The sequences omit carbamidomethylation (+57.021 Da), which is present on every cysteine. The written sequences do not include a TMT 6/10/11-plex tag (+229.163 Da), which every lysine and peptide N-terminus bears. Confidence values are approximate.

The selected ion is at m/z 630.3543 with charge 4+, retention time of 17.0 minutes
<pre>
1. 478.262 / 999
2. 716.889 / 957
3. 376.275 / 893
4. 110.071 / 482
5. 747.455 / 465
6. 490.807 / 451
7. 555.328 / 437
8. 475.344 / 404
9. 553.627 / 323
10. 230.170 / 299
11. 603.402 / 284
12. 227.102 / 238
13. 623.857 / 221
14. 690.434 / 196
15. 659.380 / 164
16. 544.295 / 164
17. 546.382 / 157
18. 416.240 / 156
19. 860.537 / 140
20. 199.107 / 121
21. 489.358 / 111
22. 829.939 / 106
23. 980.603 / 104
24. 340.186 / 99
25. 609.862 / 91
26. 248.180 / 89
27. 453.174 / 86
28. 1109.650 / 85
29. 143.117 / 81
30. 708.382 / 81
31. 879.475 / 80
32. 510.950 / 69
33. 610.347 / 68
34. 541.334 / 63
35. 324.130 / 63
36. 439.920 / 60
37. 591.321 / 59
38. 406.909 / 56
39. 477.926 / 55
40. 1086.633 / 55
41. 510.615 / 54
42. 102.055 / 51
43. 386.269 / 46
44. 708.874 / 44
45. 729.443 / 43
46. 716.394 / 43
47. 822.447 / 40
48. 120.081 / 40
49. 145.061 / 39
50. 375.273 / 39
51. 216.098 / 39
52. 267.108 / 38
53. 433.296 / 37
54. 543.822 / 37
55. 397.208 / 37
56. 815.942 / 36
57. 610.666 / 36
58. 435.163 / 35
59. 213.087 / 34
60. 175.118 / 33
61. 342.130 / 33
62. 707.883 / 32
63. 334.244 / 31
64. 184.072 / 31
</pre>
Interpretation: RVPIVADEHADPELGSGAVK [confident]
PTMs: only the fixed ones; Elemental formula: C105[13C]8H186N28[15N]2O34; Monoisotopic mass: 2517.3957 Da; Intensity explained: 87%; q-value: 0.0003; Protein match: Valine--tRNA ligase (valS, A0A5P6NAD4); Residues: 260-279; Species: Qipengyuania flava; Precursor neutral mass: 2517.388 Da
Annotation:
- imm. E, 102.06
- imm. H, 110.07
- int. GS, 145.06
- int. PE-CO, 199.11
- int. DP, 213.09
- int. SGA, 216.10
- int. PE, 227.10
- whole tag, 230.17
- int. EH, 267.11
- int. HAD, 324.13
- int. PEL, 340.19
- int. DPE, 342.13
- y1, 376.28
- b1, 386.27
- int. PELG, 397.21
- b9 3+, 416.24
- b6 2+, 433.30
- b10 3+, 439.92
- int. ADEH, 453.17
- y2, 475.34
- b11 3+, 478.26
- b7 2+, 490.81
- b12 3+, 510.62
- b12 3+ iso1, 510.95
- y9 2+, 543.82
- y3, 546.38
- b13 3+, 553.63
- b8 2+, 555.33
- b14 3+, 591.32
- y4, 603.40
- b9 2+, 623.86
- b10 2+, 659.38
- y5, 690.43
- b11-H2O 2+, 707.88
- b11-NH3 2+, 708.38
- b11 2+, 716.89
- y6-H2O, 729.44
- y6, 747.46
- b13 2+, 829.94
- y7, 860.54
- b7, 980.60
- y9, 1086.63
- b8, 1109.65

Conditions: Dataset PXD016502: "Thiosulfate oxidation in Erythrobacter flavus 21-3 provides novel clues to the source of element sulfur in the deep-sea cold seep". organism=Qipengyuania flava. Experimental condition: strain: 21-3; genome: CP032228; material: cells; genotype: wild type; medium: 2216E marine broth in artificial seawater. Digestion of the proteins employed trypsin. Mass spectrometer: Q Exactive Plus. Fragmentation method: HCD.